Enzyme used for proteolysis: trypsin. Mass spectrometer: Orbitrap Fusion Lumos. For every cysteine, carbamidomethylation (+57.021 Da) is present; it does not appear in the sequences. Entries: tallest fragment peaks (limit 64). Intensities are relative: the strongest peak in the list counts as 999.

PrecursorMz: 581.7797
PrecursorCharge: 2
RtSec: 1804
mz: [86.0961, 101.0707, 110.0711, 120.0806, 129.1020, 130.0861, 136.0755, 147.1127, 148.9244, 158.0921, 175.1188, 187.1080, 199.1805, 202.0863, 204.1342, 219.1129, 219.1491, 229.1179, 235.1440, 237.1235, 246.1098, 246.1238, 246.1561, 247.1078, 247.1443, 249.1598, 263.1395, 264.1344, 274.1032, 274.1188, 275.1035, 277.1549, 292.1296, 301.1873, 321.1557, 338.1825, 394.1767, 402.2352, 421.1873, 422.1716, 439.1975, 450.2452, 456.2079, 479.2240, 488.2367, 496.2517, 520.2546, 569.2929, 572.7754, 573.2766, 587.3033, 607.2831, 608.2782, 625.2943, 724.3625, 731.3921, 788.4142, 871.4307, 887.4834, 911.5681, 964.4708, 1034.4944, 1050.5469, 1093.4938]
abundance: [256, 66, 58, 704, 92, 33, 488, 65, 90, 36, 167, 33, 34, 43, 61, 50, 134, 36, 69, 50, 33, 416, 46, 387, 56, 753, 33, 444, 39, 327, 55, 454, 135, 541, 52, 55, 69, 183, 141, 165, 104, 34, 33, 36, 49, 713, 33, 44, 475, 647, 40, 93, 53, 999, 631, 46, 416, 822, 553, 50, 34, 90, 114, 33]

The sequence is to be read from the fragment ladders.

Given a precursor m/z of 581.7797 and a charge of 2+, the neutral mass equals 1161.545 Da.

For the y series, read from the C-terminus and start from water plus a proton (19.018):
y1 175.1188: +156.1010 = R
y2 338.1825: +163.0637 = Y
y4 496.2517: +158.0692 = a gap (could be A + S, or G + T, in either order)
y5 625.2943: +129.0426 = E
y6 724.3625: +99.0682 = V
y7 871.4307: +147.0682 = F
y8 1034.4944: +163.0637 = Y
End of the y ladder to MH+: 128.06 = Q

b ladder (N-terminus first), start = proton (1.007):
b2 292.1296: +291.1223 = a gap (could be Q + Y, in either order)
b3 439.1975: +147.0679 = F

Combined: QYFVE[gap 158.0692]YR. These steps give only the mass of each gap.

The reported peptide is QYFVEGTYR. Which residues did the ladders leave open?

GT weighs 158.069, for the gap of 158.0692.
Peptide mass: 1161.545 Da (calculated).

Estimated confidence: high
Interpreted peaks: 175.1188: y1 +R, 338.1825: y2 +Y, 496.2517: y4 +GT, 625.2943: y5 +E, 724.3625: y6 +V, 871.4307: y7 +F, 1034.4944: y8 +Y, 292.1296: b2 +QY, 439.1975: b3 +F, 158.0921: y1-NH3, 321.1557: y2-NH3, 479.2240: y4-NH3, 607.2831: y5-H2O, 274.1188: b2-H2O, 275.1035: b2-NH3, 421.1873: b3-H2O, 422.1716: b3-NH3, 520.2546: b4-H2O, 101.0707: a1, 264.1344: a2, 572.7754: precursor-H2O^2, 219.1491: int. FV-CO, 229.1179: int. VE, 247.1443: int. FV, 120.0806: immonium F, 136.0755: immonium Y, 573.2766: precursor-H2O^2 M+1
Further peaks fit a co-eluting peptide: IYVGSEITPGK (2+), giving 147.1127: y1, 204.1342: y2, 277.1549: b2, 301.1873: y3, 402.2352: y4, 731.3921: y7, 788.4142: y8, 887.4834: y9, 1050.5469: y10